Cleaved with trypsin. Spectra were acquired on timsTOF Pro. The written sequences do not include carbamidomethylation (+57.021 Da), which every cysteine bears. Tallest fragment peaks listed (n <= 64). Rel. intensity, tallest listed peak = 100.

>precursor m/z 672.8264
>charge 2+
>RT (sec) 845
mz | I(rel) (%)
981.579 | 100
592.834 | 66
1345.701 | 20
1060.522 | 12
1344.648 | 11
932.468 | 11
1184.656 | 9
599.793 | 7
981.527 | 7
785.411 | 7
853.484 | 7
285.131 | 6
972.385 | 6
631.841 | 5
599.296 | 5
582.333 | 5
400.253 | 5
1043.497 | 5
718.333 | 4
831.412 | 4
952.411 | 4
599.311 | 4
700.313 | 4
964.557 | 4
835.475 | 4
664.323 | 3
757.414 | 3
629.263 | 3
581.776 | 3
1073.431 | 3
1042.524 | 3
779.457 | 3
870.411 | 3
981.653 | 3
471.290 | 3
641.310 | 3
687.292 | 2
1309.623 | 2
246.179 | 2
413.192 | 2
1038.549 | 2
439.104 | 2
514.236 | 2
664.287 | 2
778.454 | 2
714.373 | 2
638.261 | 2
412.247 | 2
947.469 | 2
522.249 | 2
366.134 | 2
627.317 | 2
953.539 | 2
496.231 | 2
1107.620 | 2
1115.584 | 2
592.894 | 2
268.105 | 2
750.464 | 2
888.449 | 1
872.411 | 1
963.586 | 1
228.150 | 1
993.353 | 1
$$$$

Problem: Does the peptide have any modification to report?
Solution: No modification to report.

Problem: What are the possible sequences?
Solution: FHQTLQDNDVK
Conf.: 99%

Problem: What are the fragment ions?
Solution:
1060.522,y9
1344.648,parent
932.468,y8
599.793,y10(2+)+i
285.131,b2
599.296,y10(2+)
1043.497,y9-NH3
718.333,y6
831.412,y7
700.313,y6-H2O
664.323,parent-NH3(2+)
1042.524,y9-H2O
870.411,b7
246.179,y2
413.192,b3
514.236,b4
522.249,y9-NH3(2+)
627.317,b5
496.231,b4-H2O

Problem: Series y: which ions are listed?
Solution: y2, y6, y7, y8, y9 and y10.

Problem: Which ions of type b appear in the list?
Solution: b2, b3, b4, b5 and b7.

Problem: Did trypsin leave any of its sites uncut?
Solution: Zero.

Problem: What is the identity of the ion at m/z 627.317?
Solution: m/z 627.317 represents b5, namely the first 5 residues (FHQTL), charge 1+.